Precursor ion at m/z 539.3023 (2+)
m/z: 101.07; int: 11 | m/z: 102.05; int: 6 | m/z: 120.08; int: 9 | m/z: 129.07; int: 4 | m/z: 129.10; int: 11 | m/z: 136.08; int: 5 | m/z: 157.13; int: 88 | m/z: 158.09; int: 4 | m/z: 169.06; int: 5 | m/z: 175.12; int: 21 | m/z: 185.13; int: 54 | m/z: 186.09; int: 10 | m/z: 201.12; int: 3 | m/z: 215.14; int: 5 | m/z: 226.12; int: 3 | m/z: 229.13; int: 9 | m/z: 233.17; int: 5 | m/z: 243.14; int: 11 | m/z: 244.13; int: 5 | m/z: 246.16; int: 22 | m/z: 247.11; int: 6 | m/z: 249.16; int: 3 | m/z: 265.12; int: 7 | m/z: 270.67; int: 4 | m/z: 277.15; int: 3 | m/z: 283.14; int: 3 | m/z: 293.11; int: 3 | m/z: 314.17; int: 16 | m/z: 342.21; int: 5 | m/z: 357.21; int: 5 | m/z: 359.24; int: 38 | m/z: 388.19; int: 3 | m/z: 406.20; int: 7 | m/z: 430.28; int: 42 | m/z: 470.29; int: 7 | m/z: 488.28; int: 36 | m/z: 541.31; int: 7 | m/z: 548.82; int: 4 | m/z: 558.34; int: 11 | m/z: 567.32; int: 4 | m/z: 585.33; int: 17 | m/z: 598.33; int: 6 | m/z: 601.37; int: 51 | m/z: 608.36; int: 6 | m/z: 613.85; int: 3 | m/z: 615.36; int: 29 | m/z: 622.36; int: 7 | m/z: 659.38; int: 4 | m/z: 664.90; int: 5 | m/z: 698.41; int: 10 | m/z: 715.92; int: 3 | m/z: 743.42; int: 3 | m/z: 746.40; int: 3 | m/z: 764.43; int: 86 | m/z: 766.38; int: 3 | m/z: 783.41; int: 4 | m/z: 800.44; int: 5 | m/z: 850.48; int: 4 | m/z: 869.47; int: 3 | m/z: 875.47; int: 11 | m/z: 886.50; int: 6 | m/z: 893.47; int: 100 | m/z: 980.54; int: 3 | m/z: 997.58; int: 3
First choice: ALEYLEIAR 0.99
Mods: none
Elemental formula: C49H80N12O15
Theoretical neutral mass: 1076.5866 Da
Precursor mass error: +3.2 ppm
Bonds covered: 7 of 8
Protein's organism: Akkermansia muciniphila
Order not fixed by the main ion series: A1-L2
Annotated peaks:
893.47 y7
157.13 a2
764.43 y6
185.13 b2
601.37 y5
359.24 y3
488.28 y4
246.16 y2
175.12 y1
314.17 b3
875.47 y7-H2O
243.14 LE internal
229.13 y2-NH3
265.12 EY-CO internal
406.20 LEY internal
102.05 E immonium
215.14 LE-CO internal
342.21 y3-NH3
136.08 Y immonium
158.09 y1-NH3
293.11 EY internal
388.19 LEY-H2O internal
277.15 YL internal
249.16 YL-CO internal
Probable co-eluting peptide: KDLLDINGKVFIGQGQAIAR (4+, m/z 539.81): b2 244.13, b3 357.21, y4 430.28, y5 558.34, b5 585.33, y6 615.36, b6 698.41, y7 743.42, y8 800.44, b8 869.47

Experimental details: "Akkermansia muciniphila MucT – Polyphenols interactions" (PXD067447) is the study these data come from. Source organism: Akkermansia muciniphila ATCC BAA-835. Experimental condition: strain: MucT (ATCC BAA-835); material: cells; medium: basal medium; treatment: vehicle control; time: 21 h. Digestion of the proteins employed trypsin. Fragmentation: HCD; instrument: Orbitrap Exploris 480.